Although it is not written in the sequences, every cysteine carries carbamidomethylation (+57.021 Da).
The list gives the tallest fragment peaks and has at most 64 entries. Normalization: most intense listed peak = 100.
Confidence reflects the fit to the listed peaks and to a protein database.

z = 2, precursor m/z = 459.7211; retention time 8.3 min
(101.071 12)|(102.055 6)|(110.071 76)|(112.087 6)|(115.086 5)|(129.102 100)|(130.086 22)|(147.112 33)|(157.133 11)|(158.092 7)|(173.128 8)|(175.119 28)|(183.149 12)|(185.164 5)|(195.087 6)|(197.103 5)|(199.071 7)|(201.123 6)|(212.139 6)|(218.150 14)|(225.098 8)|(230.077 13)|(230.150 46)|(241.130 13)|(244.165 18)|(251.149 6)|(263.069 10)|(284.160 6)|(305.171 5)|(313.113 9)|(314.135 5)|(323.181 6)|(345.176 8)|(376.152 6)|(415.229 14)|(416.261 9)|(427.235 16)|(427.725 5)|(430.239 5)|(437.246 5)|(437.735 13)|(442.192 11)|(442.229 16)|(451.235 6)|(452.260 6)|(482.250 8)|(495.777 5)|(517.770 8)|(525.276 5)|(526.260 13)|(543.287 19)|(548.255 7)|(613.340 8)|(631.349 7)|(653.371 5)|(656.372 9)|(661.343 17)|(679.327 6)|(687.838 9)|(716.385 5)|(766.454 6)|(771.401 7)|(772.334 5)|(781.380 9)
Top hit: M(+15.99)DIQGNPK
P(correct): 0.99
PTMs: oxidation on M1; Chemical formula: C37H63N11O14S; Precursor mass error: -0.0 ppm; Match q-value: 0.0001; Protein's organism: Homo sapiens; Precursor neutral mass: 917.428 Da
Identified fragments: 101.07 -> immonium Q, 129.10 -> y1-H2O, 130.09 -> y1-NH3, 147.11 -> y1, 199.07 -> b2-CH4SO, 244.17 -> y2, 263.07 -> b2, 376.15 -> b3, 415.23 -> y4, 427.73 -> precursor-CH4SO++, 526.26 -> y5-NH3, 543.29 -> y5, 656.37 -> y6, 771.40 -> y7, 772.33 -> b7

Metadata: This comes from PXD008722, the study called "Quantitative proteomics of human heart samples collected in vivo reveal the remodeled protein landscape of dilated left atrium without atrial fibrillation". The origin of the sample is Homo sapiens. Experimental condition: material: right atrium biopsy; clinical group: mitral valve regurgitation; fraction: 3. Cleaved with trypsin. Spectra were acquired by HCD fragmentation; the instrument was Q Exactive.